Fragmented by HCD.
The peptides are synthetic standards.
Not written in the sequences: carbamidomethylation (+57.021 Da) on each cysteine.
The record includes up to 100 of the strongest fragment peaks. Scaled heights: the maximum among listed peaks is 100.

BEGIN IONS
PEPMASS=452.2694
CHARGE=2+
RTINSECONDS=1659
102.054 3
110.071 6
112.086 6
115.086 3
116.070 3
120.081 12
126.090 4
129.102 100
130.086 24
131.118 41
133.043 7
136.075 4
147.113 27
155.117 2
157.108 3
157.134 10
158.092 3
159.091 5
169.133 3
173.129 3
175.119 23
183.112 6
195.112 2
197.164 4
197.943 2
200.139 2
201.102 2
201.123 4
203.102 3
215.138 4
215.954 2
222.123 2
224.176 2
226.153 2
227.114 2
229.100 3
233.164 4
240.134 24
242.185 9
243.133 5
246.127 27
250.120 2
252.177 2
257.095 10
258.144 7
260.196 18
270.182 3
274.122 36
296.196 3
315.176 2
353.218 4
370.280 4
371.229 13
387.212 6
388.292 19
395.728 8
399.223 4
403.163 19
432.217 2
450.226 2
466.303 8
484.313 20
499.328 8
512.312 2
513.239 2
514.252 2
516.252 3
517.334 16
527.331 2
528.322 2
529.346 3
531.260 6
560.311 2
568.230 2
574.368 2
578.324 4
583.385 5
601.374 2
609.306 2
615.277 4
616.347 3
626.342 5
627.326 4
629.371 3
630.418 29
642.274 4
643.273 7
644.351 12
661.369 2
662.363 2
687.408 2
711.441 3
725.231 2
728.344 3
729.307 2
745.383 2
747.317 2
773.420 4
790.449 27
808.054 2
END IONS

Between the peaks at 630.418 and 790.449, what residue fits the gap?
The spacing of 160.031 matches cysteine (C) with carbamidomethylation, whose residue mass is 160.031.

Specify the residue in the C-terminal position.
Lysine [K].

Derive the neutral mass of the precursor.
Applying (m/z − 1.00728) × 2 yields 902.524 Da.

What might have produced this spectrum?
LCLEKLK 99%

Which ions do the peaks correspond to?
147.113 (y1); 260.196 (y2); 388.292 (y3); 517.334 (y4); 630.418 (y5); 790.449 (y6); 395.728 (y6^2); 274.122 (b2); 516.252 (b4); 129.102 (y1-H2O); 130.086 (y1-NH3); 242.185 (y2-H2O); 370.280 (y3-H2O); 499.328 (y4-H2O); 773.420 (y6-NH3); 246.127 (a2); 353.218 (int(LEK-H2O)); 371.229 (int(LEK)); 403.163 (int(CLE)); 484.313 (int(LEKL)); 531.260 (int(CLEK)); 102.054 (Imm-E); 133.043 (Imm-C(cam))

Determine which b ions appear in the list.
b2 and b4.

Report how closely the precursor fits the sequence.
The calculated m/z is 452.2702, so the error is -1.9 ppm.

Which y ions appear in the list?
y1, y2, y3, y4, y5 and y6.